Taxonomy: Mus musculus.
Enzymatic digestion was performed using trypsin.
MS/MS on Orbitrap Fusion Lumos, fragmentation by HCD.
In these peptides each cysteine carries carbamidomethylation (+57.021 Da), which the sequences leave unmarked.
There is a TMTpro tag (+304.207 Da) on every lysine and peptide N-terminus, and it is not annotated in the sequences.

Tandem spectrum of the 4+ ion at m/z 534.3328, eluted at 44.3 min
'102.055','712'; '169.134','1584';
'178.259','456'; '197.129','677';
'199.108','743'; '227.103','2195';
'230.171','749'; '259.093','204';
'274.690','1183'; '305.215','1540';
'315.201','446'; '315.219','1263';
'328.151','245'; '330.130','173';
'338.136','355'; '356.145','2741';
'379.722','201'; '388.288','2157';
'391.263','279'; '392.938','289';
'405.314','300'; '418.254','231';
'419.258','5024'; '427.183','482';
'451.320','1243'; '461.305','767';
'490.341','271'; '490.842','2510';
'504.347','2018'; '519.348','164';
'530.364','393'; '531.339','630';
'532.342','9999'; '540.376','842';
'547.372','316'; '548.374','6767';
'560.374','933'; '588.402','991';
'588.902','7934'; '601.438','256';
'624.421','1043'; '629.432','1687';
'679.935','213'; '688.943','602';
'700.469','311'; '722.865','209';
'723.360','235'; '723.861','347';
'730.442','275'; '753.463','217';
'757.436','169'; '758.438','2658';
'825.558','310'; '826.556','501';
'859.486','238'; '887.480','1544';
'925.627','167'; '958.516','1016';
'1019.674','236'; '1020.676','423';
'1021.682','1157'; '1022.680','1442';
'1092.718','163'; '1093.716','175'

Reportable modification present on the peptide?
No.

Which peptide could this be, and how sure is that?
{"NIPEEAPVKPK": "99%"}

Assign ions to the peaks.
102.06 is imm. E, 169.13 is internal-PV-CO, 197.13 is internal-PV, 199.11 is internal-PE-CO, 227.10 is internal-PE, 259.09 is internal-EE, 274.69 is y2^2+, 305.22 is intact tag, 330.13 is internal-EEA, 338.14 is internal-PEE-H2O, 356.15 is internal-PEE, 391.26 is a1, 392.94 is y5^3+, 419.26 is b1, 427.18 is internal-PEEA, 451.32 is y1, 490.84 is y3^2+, 504.35 is a2, 530.36 is y2-H2O, 532.34 is b2, 540.38 is y4^2+, 548.37 is y2, 588.90 is y5^2+, 624.42 is y6^2+, 629.43 is internal-PVK, 679.94 is y7-H2O^2+, 688.94 is y7^2+, 700.47 is internal-APVK, 730.44 is a4, 753.46 is y8^2+, 758.44 is b4, 859.49 is a5, 887.48 is b5, 958.52 is b6

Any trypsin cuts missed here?
No.